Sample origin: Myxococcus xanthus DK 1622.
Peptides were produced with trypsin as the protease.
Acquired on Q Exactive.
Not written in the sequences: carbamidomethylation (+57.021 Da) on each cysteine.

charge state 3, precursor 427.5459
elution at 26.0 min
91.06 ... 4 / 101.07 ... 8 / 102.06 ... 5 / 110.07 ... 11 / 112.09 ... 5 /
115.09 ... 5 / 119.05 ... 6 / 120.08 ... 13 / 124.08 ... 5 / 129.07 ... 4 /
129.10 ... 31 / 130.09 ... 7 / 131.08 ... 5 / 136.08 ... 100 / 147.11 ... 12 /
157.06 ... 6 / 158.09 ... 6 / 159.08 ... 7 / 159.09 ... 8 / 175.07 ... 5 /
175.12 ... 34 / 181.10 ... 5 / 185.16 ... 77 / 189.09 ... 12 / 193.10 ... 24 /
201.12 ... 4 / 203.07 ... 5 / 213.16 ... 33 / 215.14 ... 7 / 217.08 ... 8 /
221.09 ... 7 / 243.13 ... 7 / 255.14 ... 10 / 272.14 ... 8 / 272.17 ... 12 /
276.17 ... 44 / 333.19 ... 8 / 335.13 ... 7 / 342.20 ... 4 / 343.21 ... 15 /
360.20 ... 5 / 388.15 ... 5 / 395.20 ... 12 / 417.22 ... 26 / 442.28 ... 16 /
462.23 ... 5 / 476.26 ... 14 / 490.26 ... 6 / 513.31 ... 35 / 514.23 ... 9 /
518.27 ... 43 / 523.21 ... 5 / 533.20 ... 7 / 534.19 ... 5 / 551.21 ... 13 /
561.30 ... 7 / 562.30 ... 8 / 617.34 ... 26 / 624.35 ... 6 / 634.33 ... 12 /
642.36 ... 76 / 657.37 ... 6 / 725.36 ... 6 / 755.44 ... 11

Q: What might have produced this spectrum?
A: SEGNYIVTGANR
Estimated probability: 99%
Other contenders: none in contention

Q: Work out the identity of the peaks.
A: {"E immonium": 102.06, "R-NH3 immonium": 112.09, "Y immonium": 136.08, "y1-NH3": 158.09, "y1": 175.12, "a2": 189.09, "b2": 217.08, "y2-NH3": 272.14, "internal GNY": 335.13, "y3": 360.20, "b4": 388.15, "y4": 417.22, "y5": 518.27, "a5": 523.21, "b5-H2O": 533.20, "b5": 551.21, "y6": 617.34}